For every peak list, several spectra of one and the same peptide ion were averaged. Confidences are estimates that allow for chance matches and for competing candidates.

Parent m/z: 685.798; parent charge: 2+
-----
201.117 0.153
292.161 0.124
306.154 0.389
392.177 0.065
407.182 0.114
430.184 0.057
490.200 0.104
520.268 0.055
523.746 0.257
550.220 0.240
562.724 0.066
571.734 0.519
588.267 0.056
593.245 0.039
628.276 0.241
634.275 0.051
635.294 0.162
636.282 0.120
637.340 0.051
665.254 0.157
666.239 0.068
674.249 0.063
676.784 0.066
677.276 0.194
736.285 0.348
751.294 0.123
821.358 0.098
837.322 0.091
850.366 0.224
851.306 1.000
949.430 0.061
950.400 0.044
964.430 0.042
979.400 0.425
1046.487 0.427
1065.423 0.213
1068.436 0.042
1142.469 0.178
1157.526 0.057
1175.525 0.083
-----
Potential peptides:
#1 DIYKDADEDMR | 0.99
Molecular formula: C56H87N15O23S | Matched intensity: 73% | Bonds covered: 9 of 10 | Protein match: Protein SGT1 homolog (SGT1, A0A3L6DPG1) | Residues the ladder does not order: M10-R11
Fragment annotation: 306.154 y2 | 550.220 y4 | 665.254 y5 | 736.285 y6 | 851.306 y7 | 979.400 y8 | 490.200 y8++ | 1142.469 y9 | 571.734 y9++ | 628.276 y10++ | 392.177 b3 | 520.268 b4 | 635.294 b5 | 821.358 b7 | 950.400 b8 | 1065.423 b9 | 562.724 y9-H2O++ | 201.117 a2 | 676.784 precursor-H2O++ | 677.276 precursor-NH3++ | 292.161 internal YK | 407.182 internal YKD | 430.184 internal KDAD

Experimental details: The sample is from Zea mays. Fragmented using CID.